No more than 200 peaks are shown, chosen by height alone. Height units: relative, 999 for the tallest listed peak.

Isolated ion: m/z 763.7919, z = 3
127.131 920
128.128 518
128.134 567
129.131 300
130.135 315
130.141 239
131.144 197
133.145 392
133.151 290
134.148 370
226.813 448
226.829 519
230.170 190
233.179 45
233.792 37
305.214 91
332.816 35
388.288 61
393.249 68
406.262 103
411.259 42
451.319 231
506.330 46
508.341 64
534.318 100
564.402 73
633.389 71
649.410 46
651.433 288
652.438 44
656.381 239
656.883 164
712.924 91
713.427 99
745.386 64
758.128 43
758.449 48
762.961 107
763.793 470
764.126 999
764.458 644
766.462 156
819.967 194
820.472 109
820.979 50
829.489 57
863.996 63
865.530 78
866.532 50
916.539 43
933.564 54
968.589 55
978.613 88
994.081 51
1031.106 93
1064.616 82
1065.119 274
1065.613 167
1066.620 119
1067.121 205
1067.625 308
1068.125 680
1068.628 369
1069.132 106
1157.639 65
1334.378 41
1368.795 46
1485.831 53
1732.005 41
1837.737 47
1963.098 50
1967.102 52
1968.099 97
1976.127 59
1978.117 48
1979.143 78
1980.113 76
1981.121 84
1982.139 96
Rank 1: (+304.21)-TQVMK(+304.21)DLVDSLK(+304.21)
Confidence: 99%
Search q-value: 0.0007 | Species: Bdellovibrio bacteriovorus | Stretches of unproven order: M4-D6
Matched peaks:
m/z 451.32: y1+
m/z 564.40: y2+
m/z 651.43: y3+
m/z 766.46: y4+
m/z 865.53: y5+
m/z 978.61: y6+
m/z 406.26: b1+
m/z 534.32: b2+
m/z 633.39: b3+
m/z 656.38: b6++
m/z 712.92: b7++
m/z 819.97: b9++
m/z 506.33: a2+
m/z 763.79: p+++
m/z 305.21: intact tag
m/z 127.13: tag reporter
m/z 128.13: tag reporter
m/z 128.13: tag reporter
m/z 129.13: tag reporter
m/z 130.14: tag reporter
m/z 130.14: tag reporter
m/z 131.14: tag reporter
m/z 133.15: tag reporter
m/z 133.15: tag reporter
m/z 134.15: tag reporter
m/z 652.44: y3+ iso1
m/z 656.88: b6++ iso1
m/z 713.43: b7++ iso1
m/z 764.13: p+++ iso1
m/z 764.46: p+++ iso2
m/z 820.47: b9++ iso1
m/z 820.98: b9++ iso2
m/z 866.53: y5+ iso1

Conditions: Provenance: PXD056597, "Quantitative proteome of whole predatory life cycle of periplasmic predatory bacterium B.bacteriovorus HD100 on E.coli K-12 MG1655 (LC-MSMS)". In terms of species, the sample is from Bdellovibrio bacteriovorus HD100. The sample: strain: HD100 and K-12 MG1655; material: cell pellet; genotype: wild type; medium: Ca/HEPES buffer. The proteins were cleaved with trypsin. Recorded on Orbitrap Fusion Lumos.